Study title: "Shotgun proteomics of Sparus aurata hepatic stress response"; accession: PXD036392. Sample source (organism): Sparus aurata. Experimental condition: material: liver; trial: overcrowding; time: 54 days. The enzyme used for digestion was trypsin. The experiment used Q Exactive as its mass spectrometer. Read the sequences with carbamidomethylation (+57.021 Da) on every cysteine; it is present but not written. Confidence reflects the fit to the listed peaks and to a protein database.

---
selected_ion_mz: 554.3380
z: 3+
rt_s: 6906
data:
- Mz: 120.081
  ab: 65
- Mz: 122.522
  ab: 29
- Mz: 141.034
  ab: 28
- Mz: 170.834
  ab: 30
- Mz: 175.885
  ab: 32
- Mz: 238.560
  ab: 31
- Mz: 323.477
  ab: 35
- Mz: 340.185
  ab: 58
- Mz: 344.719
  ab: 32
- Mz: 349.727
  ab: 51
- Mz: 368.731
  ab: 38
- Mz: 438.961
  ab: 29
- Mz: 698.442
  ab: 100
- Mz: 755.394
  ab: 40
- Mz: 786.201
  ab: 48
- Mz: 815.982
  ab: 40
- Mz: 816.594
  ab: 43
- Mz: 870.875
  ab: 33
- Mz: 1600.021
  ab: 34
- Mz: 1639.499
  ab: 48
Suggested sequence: LLSHTGLQLPLEVLK - 45%
Measured neutral mass: 1659.992 Da
Peak assignments:
349.727	y6(2+)
698.442	y6